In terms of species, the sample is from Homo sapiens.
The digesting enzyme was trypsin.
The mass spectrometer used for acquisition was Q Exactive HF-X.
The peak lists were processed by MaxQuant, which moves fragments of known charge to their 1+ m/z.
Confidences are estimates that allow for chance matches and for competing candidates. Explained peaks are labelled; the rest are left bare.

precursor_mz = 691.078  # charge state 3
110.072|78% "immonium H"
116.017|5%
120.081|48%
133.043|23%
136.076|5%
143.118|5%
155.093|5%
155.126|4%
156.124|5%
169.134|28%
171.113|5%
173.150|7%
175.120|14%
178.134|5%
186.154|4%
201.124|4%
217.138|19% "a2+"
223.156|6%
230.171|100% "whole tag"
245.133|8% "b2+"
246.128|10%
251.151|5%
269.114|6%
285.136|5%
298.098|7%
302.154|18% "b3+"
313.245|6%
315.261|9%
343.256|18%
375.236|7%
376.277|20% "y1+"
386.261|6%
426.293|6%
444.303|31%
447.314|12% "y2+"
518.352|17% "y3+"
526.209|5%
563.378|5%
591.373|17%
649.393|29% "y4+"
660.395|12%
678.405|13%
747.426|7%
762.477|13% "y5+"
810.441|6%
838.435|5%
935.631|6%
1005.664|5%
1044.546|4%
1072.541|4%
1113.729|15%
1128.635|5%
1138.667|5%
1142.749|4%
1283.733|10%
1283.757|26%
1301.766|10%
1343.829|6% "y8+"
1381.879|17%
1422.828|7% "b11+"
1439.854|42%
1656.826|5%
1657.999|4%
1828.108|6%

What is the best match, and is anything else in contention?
{"LMGLEALK(tmt)SHIMAAK(tmt)": "99%"}

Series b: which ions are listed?
b2, b3 and b11.